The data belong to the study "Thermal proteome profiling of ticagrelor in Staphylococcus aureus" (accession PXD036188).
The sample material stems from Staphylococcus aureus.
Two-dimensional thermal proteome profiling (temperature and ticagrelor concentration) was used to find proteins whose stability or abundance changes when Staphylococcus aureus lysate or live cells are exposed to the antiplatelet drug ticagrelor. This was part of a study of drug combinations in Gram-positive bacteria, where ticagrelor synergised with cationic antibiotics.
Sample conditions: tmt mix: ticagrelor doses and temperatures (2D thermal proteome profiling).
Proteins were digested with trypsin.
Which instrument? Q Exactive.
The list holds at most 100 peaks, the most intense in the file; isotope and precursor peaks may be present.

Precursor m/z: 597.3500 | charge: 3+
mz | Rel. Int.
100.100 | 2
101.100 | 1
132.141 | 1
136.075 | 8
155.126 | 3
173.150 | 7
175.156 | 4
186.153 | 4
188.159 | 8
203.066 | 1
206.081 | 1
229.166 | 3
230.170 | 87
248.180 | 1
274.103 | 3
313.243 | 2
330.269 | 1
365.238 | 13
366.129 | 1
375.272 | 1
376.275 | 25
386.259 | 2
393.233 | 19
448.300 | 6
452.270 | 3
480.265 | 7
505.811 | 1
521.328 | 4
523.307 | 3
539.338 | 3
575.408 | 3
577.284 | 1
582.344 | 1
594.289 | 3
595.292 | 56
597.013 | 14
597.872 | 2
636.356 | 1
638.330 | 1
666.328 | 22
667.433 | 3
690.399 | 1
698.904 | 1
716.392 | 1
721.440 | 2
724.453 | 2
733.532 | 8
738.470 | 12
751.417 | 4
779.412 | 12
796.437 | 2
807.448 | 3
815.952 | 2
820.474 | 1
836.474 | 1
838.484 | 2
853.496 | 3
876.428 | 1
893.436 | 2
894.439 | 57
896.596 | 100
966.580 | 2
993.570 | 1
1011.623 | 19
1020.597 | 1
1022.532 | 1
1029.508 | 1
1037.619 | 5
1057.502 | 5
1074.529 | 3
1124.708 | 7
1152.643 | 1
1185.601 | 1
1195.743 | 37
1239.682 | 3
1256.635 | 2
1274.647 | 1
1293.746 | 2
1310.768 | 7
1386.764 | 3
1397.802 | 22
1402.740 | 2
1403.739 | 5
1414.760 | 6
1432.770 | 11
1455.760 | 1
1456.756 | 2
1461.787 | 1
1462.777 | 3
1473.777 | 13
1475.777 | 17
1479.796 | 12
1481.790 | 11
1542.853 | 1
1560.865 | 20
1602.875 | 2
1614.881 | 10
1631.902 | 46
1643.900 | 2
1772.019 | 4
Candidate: [TMT6plex]-YSDAIDYK[TMT6plex]K[TMT6plex]
Assignment confidence: confident
Also possible: none
Mods: a TMT 6/10/11-plex tag on the N-terminus, a TMT 6/10/11-plex tag on K8 and a TMT 6/10/11-plex tag on K9; Molecular formula: C74[13C]12H135N14[15N]3O23; Error: +2.9 ppm; Backbone bonds with an ion: 8 of 8; Precursor neutral mass: 1789.028 Da
Identified fragments: immonium Y at 136.075, int(SD) at 203.066, intact tag at 230.170, int(SDA) at 274.103, a1 at 365.238, y1 at 376.275, b1 at 393.233, a2 at 452.270, b2 at 480.265, int(YK[TMT6plex]) at 521.328, b3-H2O at 577.284, b3 at 595.292, int(DYK[TMT6plex]) at 636.356, a4 at 638.330, b4 at 666.328, y8-H2O(2+) at 690.399, y2 at 733.532, a5 at 751.417, b5 at 779.412, b6-H2O at 876.428, b6 at 894.439, y3 at 896.596, y4 at 1011.623, a7 at 1029.508, b7 at 1057.502, y5 at 1124.708, y6 at 1195.743, y7-NH3 at 1293.746, y7 at 1310.768, a8 at 1386.764, y8 at 1397.802, b8 at 1414.760